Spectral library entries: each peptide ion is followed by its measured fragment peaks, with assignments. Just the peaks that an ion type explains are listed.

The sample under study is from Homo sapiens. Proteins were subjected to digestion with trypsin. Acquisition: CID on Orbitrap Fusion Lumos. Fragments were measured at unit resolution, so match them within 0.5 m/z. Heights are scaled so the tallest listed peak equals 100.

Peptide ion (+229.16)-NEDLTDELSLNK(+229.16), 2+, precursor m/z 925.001
344.26[8] "b1"; 376.25[14] "y1";
445.24[7] "a2"; 473.30[19] "b2";
490.29[20] "y2"; 491.29[5] "y2 M+1";
588.36[100] "b3"; 603.43[17] "y3";
690.50[35] "y4"; 691.36[9] "y4 M+1";
701.44[20] "b4"; 802.52[13] "b5";
803.62[30] "y5"; 899.45[7] "b6-H2O";
914.63[8] "y6-H2O"; 916.27[66] "prec-H2O(2+)";
932.65[45] "y6"; 1046.57[29] "b7";
1047.68[23] "y7"; 1148.66[33] "y8";
1159.63[31] "b8"; 1228.65[9] "b9-H2O";
1244.83[4] "y9-NH3"; 1246.68[12] "b9";
1261.80[81] "y9"; 1262.79[7] "y9 M+1";
1341.75[20] "b10-H2O"; 1358.80[5] "y10-H2O";
1359.78[12] "b10"; 1360.71[5] "b10 M+1";
1376.81[21] "y10"; 1473.77[18] "b11";
1474.79[12] "b11 M+1"; 1505.77[10] "y11"
ID confidence: confident

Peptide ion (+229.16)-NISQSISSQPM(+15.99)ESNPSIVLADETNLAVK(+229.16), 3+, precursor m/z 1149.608
376.32[35] "y1"; 475.41[28] "y2";
546.38[20] "y3"; 659.37[11] "y4";
759.46[16] "b5"; 773.54[25] "y5";
774.53[7] "y5 M+1"; 850.14[8] "y14(2+)";
872.63[49] "b6"; 874.66[21] "y6";
907.47[7] "y15(2+)"; 1003.64[9] "y7";
1014.56[27] "b17-H2O(2+)"; 1046.58[16] "b8";
1073.27[20] "b18(2+)"; 1100.56[12] "y8-H2O";
1101.46[9] "y8-H2O M+1"; 1118.56[31] "y8";
1119.60[14] "y8 M+1"; 1128.12[14] "y19-H2O(2+)";
1137.23[38] "y19(2+)"; 1174.71[90] "b9";
1175.59[16] "b9 M+1"; 1189.74[12] "y9";
1288.15[20] "y22(2+)"; 1302.78[24] "y10";
1337.52[17] "b23(2+)"; 1401.86[26] "y11";
1442.45[15] "b25-H2O(2+)"; 1451.26[98] "b25(2+)";
1477.98[18] "b26-H2O(2+)"; 1486.75[100] "b26(2+)";
1536.26[64] "b27(2+)"; 1634.88[8] "b13";
1748.84[29] "b14"; 1749.79[10] "b14 M+1"
ID confidence: confident